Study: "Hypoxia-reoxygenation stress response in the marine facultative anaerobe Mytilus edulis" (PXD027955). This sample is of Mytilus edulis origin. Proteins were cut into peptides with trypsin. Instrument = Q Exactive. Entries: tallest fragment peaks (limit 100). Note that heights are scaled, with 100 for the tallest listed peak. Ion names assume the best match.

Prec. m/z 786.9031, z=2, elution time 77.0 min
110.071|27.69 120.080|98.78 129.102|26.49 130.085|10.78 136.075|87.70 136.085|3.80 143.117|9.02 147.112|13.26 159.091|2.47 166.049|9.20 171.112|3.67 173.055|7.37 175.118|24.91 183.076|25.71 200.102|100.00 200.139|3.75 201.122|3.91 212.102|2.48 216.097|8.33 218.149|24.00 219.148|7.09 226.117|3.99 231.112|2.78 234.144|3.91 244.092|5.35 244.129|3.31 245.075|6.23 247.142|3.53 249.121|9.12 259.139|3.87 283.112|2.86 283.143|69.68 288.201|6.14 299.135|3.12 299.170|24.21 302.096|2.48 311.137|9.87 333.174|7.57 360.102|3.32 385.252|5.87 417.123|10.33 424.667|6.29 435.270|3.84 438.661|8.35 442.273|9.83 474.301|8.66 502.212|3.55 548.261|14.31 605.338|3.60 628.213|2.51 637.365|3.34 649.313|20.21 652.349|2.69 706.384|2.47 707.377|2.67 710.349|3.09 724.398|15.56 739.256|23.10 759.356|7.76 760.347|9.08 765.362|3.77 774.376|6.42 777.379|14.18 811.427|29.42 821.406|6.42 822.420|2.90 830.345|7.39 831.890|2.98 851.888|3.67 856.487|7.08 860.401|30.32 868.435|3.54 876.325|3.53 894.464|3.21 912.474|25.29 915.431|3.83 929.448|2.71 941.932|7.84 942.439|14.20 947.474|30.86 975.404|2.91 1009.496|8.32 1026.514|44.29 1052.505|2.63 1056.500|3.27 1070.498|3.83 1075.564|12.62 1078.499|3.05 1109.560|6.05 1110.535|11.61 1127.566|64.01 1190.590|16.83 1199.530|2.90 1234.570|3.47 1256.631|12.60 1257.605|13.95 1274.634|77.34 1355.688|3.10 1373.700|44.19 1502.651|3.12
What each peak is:
120.080: imm(F)
136.075: imm(Y)
175.118: y1
183.076: b2-NH3
200.102: b2
216.097: internal-TN
219.148: internal-VF-CO
231.112: internal-FT-H2O
247.142: internal-VF
249.121: internal-FT
288.201: y2
299.170: b3
474.301: y4
637.365: y5
706.384: y6-H2O
724.398: y6
811.427: y7
894.464: y8-H2O
912.474: y8
1009.496: y9-NH3
1026.514: y9
1109.560: y10-H2O
1110.535: y10-NH3
1127.566: y10
1256.631: y11-H2O
1257.605: y11-NH3
1274.634: y11
1355.688: y12-H2O
1373.700: y12
Likeliest peptide: AQVFTNTSSYSVLR (99%)
Mods: none
Error: -1.7 ppm
Cleavages seen: 11 of 13
From protein: SLC25A26 (MEDL_30778, A0A8S3S5B6)
Neutral mass: 1571.792 Da